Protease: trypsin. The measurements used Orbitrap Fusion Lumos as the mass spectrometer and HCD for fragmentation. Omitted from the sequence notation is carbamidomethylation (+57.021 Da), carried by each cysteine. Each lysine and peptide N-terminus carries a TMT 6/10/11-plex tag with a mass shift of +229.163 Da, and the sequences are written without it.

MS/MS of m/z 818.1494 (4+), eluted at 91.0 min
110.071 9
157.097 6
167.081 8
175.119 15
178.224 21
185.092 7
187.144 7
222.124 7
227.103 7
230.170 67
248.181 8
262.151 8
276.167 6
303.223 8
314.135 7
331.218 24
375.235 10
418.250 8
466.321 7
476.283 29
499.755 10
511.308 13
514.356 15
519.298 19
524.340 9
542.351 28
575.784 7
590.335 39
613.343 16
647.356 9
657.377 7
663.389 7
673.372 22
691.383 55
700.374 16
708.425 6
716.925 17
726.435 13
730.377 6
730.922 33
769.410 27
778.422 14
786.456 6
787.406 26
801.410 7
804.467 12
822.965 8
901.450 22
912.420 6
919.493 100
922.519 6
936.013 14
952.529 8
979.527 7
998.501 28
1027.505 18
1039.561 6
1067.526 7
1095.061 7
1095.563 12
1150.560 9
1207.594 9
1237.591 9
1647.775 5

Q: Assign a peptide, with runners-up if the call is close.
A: TSTATIDPSKPSPESM[Oxidation]S[Phospho]PNSSHTLSR - 0.98

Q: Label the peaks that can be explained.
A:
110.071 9 Imm-H
157.097 6 PS-28 internal
167.081 8 PS-18 internal
175.119 15 y1
178.224 21 n/a
185.092 7 PS internal
187.144 7 n/a
222.124 7 n/a
227.103 7 PE internal
230.170 67 intact tag
248.181 8 n/a
262.151 8 y2
276.167 6 n/a
303.223 8 a1
314.135 7 SPE internal
331.218 24 b1
375.235 10 y3
418.250 8 b2
466.321 7 n/a
476.283 29 y4
499.755 10 y9(2+)
511.308 13 n/a
514.356 15 n/a
519.298 19 b3
524.340 9 PSK-18 internal
542.351 28 PSK internal
575.784 7 n/a
590.335 39 b4
613.343 16 y5
647.356 9 n/a
657.377 7 DPSK internal
663.389 7 a5
673.372 22 b5-18
691.383 55 b5
700.374 16 y6
708.425 6 n/a
716.925 17 n/a
726.435 13 PSKPS internal
730.377 6 n/a
730.922 33 b10(2+)
769.410 27 n/a
778.422 14 n/a
786.456 6 b6-18
787.406 26 y7
801.410 7 n/a
804.467 12 b6
822.965 8 b12(2+)
901.450 22 y8
912.420 6 n/a
919.493 100 b7
922.519 6 n/a
936.013 14 b14(2+)
952.529 8 n/a
979.527 7 b15(2+)
998.501 28 y9
1027.505 18 n/a
1039.561 6 n/a
1067.526 7 y10-98
1095.061 7 n/a
1095.563 12 n/a
1150.560 9 n/a
1207.594 9 n/a
1237.591 9 n/a
1647.775 5 n/a

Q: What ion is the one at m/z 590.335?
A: At m/z 590.335 the ion is b4, which denotes the first 4 residues (TSTA), charge 1+.